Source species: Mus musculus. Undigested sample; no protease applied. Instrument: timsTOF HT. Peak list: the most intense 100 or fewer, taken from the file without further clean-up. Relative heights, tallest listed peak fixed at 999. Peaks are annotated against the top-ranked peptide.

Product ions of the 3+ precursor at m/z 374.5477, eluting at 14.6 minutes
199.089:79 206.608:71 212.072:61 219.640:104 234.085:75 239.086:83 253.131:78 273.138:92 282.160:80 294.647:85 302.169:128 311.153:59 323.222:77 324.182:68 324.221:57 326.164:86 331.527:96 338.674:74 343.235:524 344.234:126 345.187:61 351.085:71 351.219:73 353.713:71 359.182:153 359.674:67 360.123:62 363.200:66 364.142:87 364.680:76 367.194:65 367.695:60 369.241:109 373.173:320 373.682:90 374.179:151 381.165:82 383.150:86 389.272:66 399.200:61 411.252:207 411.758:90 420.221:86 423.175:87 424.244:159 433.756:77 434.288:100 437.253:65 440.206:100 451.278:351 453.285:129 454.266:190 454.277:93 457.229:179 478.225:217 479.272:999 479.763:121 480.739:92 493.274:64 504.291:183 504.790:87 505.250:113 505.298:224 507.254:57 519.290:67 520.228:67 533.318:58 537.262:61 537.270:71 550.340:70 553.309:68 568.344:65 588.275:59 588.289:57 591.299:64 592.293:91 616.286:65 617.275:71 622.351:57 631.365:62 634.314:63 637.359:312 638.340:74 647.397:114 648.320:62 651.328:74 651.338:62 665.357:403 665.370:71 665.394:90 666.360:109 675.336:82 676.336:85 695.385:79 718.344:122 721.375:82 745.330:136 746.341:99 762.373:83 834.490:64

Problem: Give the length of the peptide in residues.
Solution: It contains 9 residues.

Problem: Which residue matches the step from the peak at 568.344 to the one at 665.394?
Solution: The two peaks differ by 97.050; this matches proline (P), residue mass 97.053.

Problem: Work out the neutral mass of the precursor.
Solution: The calculation (m/z − 1.00728) × 3 returns 1120.621 Da.

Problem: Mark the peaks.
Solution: 343.235 = y3 | 568.344 = y5 | 665.394 = y6 | 411.252 = y7 2+ | 504.291 = y8 2+ | 457.229 = b3 | 651.338 = b5 | 454.266 = y4-NH3 | 440.206 = b3-NH3 | 634.314 = b5-NH3 | 762.373 = b6-NH3 | 411.758 = y7 2+ 13C | 504.790 = y8 2+ 13C

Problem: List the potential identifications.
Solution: NWRPPQPVK [0.99]

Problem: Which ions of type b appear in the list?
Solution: b3 and b5.

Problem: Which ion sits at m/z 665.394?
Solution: The signal at m/z 665.394 is annotated y6: the last 6 residues (PPQPVK), charge 1+.

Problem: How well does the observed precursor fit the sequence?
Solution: That is an error of +6.3 ppm, since the calculated m/z is 374.5453.

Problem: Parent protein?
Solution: Carbonic anhydrase 3 (Ca3, P16015), residues 243 to 251.